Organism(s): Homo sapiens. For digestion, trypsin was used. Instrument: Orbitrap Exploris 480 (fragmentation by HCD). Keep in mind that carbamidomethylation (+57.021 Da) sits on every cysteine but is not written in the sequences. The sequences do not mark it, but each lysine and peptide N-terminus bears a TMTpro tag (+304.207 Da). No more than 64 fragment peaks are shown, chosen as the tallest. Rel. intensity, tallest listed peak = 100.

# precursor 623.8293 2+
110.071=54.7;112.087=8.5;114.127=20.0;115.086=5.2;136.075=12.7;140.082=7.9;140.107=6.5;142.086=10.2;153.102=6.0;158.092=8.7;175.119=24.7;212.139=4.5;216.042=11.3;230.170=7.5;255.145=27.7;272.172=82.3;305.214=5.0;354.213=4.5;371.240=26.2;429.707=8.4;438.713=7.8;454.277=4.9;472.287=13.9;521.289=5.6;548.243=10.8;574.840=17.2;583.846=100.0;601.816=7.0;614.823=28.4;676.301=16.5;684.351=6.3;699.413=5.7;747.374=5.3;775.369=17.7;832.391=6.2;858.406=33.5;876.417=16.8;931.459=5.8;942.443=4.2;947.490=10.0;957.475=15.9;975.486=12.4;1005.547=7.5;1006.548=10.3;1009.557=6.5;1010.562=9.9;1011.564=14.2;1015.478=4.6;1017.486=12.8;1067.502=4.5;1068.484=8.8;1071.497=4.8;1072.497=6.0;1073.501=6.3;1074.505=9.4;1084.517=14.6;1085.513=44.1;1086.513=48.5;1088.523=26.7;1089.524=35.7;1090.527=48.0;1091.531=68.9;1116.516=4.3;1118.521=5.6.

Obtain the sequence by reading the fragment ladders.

The neutral mass is 1245.644 Da for the 2+ precursor at m/z 623.8293.

y series, read from the C-terminus, starting from water plus a proton (19.018):
y1 175.119: +156.101 = R
y2 272.172: +97.053 = P
y3 371.240: +99.068 = V
y4 472.287: +101.047 = T
y6 699.413: +227.126 = a mass that would fit A + R, or L/I + N, or Q + V
Intact peptide (MH+) less the final y ion: 547.24 = Y(+79.97) with the terminal +304.21

The b ions, taken from the N-terminus, build up from a proton (1.007):
b1 548.243: +547.236 = Y(+79.97) with the terminal +304.21
b2 676.301: +128.058 = Q
b3 775.369: +99.068 = V
b4 876.417: +101.048 = T
b5 975.486: +99.069 = V
Whole peptide (MH+, less water) minus the last b ion: 253.15 = a mass that would fit P + R

The matched sequence, Y[Phospho]QVTVPR, has a theoretical mass of 1245.644 Da.

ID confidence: very high
Assigned peaks: [(112.087, "imm. R-17"), (136.075, "imm. Y"), (158.092, "y1-17"), (175.119, "y1"), (216.042, "imm. Y(ph)"), (255.145, "y2-17"), (272.172, "y2"), (305.214, "cleaved tag"), (354.213, "y3-17"), (371.240, "y3"), (454.277, "y4-18"), (472.287, "y4"), (548.243, "b1"), (574.840, "p-98^2"), (614.823, "p-18^2"), (676.301, "b2"), (699.413, "y6"), (747.374, "a3"), (775.369, "b3"), (858.406, "b4-18"), (876.417, "b4"), (947.490, "a5"), (957.475, "b5-18"), (975.486, "b5")]